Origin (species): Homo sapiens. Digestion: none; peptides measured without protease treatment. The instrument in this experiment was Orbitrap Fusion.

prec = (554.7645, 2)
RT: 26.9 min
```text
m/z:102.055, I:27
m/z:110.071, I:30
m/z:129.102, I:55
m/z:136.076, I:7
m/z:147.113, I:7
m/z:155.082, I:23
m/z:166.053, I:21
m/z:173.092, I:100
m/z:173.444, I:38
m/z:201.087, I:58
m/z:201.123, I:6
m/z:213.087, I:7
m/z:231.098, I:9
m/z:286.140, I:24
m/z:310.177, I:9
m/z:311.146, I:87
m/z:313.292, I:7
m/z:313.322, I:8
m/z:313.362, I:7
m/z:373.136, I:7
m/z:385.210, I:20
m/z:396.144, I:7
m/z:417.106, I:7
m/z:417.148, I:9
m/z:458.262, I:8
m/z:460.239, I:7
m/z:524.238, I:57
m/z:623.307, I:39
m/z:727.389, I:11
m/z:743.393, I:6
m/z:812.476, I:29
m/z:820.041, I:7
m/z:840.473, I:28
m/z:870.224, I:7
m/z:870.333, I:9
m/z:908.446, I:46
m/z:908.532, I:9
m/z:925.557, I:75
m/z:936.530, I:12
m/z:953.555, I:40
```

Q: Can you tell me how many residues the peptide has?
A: 10 amino acid residues.

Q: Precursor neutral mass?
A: M = (m/z − 1.00728) × 2 = 1107.514 Da.

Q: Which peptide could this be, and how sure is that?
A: {"AEGDIVKTEM[Oxidation]": 0.99}

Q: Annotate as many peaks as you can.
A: imm. E = 102.055, y1 = 166.053, a2 = 173.092, b2 = 201.087, y2-CH4SO = 231.098, int. GDI = 286.140, b4 = 373.136, int. GDIV = 385.210, y3 = 396.144, int. VKTE = 458.262, y4-CH4SO = 460.239, y4 = 524.238, y5 = 623.307, y8 = 908.446

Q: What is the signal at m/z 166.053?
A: mz=166.053; ion=y1; description=the last residue (M), charge 1+

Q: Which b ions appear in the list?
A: b2 and b4.

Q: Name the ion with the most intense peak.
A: The peak at m/z 173.092 belongs to a2, i.e. the first 2 residues (AE), charge 1+, minus CO.